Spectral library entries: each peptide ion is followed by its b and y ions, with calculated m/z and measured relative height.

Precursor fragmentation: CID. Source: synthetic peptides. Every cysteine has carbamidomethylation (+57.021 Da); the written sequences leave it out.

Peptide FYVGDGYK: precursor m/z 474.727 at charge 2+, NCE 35
147.1128 1% y1
270.1266 1% y5²⁺
310.1761 1% y2
311.1390 40% b2
319.6609 1% y6²⁺
367.1976 3% y3
401.1925 1% y7²⁺
410.2074 8% b3
467.2289 1% b4
482.2245 1% y4
539.2460 25% y5
582.2559 1% b5
638.3144 100% y6
639.2773 25% b6
801.3777 5% y7
802.3406 3% b7

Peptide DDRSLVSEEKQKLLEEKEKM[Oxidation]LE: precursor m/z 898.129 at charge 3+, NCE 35
261.1445 3% y2
268.6411 1% y4²⁺
294.1428 1% b5²⁺
333.1624 1% y5²⁺
387.1623 8% b3
387.1931 8% b7²⁺
397.2098 1% y6²⁺
408.1799 10% y3
474.1943 2% b4
516.2357 2% b9²⁺
526.2524 1% y8²⁺
536.2748 14% y4
580.2831 2% b10²⁺
587.2784 11% b5
639.3365 3% y10²⁺
644.3124 32% b11²⁺
665.3174 11% y5
686.3468 35% b6
703.3840 10% y11²⁺
708.3599 52% b12²⁺
764.9019 33% b13²⁺
767.4133 27% y12²⁺
773.3788 30% b7
793.4124 24% y6
821.4440 88% b14²⁺
831.4608 23% y13²⁺
885.9653 32% b15²⁺
902.4214 21% b8
922.4550 25% y7
950.4866 61% b16²⁺
960.5034 2% y15²⁺
1004.0193 9% y16²⁺
1014.5340 46% b17²⁺
1031.4640 47% b9
1051.4976 32% y8
1053.5536 8% y17²⁺
1079.0553 52% b18²⁺
1110.0956 5% y18²⁺
1143.1028 100% b19²⁺
1153.6116 11% y19²⁺
1159.5590 40% b10
1164.5817 40% y9
1216.6205 6% b20²⁺
1231.6622 1% y20²⁺
1273.1625 3% b21²⁺
1277.6658 24% y10
1287.6176 9% b11
1405.7607 9% y11
1415.7125 3% b12
1528.7965 2% b13
1533.8192 2% y12
1641.8806 1% b14
1661.9142 1% y13
1770.9232 1% b15
1899.9658 1% b16

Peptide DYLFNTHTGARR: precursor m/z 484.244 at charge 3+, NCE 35
166.1137 1% y2²⁺
175.1190 6% y1
230.1430 2% y4²⁺
279.0975 26% b2
331.2201 1% y2
349.1963 1% y6²⁺
392.1816 15% b3
402.2572 4% y3
446.2034 12% b7²⁺
456.7415 24% y8²⁺
459.2786 4% y4
496.7273 2% b8²⁺
525.2380 2% b9²⁺
530.2758 78% y9²⁺
539.2500 4% b4
560.3263 5% y5
586.8178 100% y10²⁺
638.8071 2% b11²⁺
653.2930 3% b5
697.3853 1% y6
754.3406 1% b6
798.4329 8% y7
891.3995 1% b7
992.4472 1% b8

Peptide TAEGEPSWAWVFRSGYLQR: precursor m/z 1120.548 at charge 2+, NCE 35
359.1561 1% b4
416.2616 1% y3
488.1987 1% b5
563.3118 1% y9²⁺
579.3250 1% y4
585.2515 1% b6
636.3464 3% y5
656.3515 1% y10²⁺
672.2835 1% b7
691.8701 1% y11²⁺
723.3784 8% y6
759.3622 1% b13²⁺
784.9097 3% y12²⁺
828.4257 1% y13²⁺
831.3890 1% b15²⁺
858.3629 1% b8
876.9521 100% y14²⁺
879.4796 2% y7
929.4000 1% b9
941.4734 2% y15²⁺
969.9841 68% y16²⁺
1026.5480 2% y8
1033.4919 1% b18²⁺
1034.5054 4% y17²⁺
1070.0239 2% y18²⁺
1115.4792 1% b10
1125.6163 1% y9
1214.5476 1% b11
1311.6957 1% y10
1361.6161 1% b12
1382.7328 1% y11
1517.7172 4% b13
1568.8121 1% y12
1604.7493 1% b14
1655.8441 1% y13
1661.7706 1% b15
1752.8969 1% y14
1824.8340 1% b16
1881.9395 1% y15
1937.9181 1% b17
1938.9609 1% y16